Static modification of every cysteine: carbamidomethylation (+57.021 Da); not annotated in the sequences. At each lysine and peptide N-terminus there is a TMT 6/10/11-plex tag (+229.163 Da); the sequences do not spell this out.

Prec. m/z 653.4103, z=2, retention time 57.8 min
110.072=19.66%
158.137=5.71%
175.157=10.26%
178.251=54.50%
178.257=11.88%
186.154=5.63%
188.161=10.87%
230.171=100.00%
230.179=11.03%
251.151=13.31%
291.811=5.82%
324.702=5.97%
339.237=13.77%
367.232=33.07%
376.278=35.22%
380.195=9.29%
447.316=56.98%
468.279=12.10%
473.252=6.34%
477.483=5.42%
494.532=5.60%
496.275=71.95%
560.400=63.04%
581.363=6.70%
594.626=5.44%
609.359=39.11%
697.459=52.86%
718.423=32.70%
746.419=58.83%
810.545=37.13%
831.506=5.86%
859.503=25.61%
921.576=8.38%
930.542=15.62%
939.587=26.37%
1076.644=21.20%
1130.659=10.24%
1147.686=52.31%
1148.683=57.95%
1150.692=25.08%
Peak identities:
110.072	immonium H
230.171	cleaved tag
251.151	internal-LH
339.237	a1
367.232	b1
376.278	y1
380.195	internal-ELH
447.316	y2
468.279	a2
496.275	b2
560.400	y3
581.363	a3
609.359	b3
697.459	y4
718.423	a4
746.419	b4
810.545	y5
831.506	a5
859.503	b5
921.576	y6-H2O
930.542	b6
939.587	y6
Candidates, best first:
1. HELHLAK (0.99)
Calculated mass: 1304.7971 Da
Error: +6.9 ppm
Share of listed intensity explained: 70%
Bonds covered: 6 of 6
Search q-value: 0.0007
Protein's organism: Desulfitobacterium hafniense
Measured neutral mass: 1304.806 Da
Order not fixed by the main ion series: none

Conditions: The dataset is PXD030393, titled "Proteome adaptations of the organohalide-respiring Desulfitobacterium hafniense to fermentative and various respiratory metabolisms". The sample material stems from Desulfitobacterium hafniense DCB-2. Recorded for this sample: strain: DCB-2; material: cells; extract: OFF-Gel peptide fraction; fraction: 10. Proteolysis was carried out with trypsin. Note that the data were acquired on Orbitrap Fusion Lumos with HCD fragmentation.